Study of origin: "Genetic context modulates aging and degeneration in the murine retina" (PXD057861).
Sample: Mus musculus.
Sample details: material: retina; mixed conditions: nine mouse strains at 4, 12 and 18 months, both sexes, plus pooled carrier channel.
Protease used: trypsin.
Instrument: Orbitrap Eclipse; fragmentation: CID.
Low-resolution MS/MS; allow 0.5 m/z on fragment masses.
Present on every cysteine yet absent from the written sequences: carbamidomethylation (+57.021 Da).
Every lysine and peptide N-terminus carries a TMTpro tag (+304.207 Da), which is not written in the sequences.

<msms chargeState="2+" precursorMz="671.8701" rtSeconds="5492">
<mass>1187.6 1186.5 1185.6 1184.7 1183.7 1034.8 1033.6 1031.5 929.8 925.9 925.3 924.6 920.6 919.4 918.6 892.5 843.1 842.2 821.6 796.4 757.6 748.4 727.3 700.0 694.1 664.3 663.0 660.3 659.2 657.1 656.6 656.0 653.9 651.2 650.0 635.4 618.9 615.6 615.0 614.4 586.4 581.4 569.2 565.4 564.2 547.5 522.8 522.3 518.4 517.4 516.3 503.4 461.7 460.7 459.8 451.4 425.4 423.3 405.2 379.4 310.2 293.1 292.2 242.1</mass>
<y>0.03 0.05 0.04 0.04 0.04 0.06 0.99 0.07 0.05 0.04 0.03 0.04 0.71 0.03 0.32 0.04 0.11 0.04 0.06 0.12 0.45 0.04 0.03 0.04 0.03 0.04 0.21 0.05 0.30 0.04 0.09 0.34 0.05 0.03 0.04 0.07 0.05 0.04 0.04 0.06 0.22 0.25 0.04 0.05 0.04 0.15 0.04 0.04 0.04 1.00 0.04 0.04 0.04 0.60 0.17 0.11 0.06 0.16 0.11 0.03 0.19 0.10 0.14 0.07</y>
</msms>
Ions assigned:
y2-H2O	292.2
y2	310.2
y3-H2O	405.2
y3	423.3
b2	547.5
y4	586.4
prec-H2O++	663.0
b4	757.6
y6	796.4
b5	920.6
y7	924.6
b6	1033.6
b6 13C	1034.8
ID: NQPIYIQY 0.99
Elemental formula: C57[13C]7H96N12[15N]2O17
Theoretical neutral mass: 1341.7253 Da
Share of listed intensity explained: 41%
Species: Mus musculus
Measured neutral mass: 1341.726 Da
Peptide ends: one end was not made by the enzyme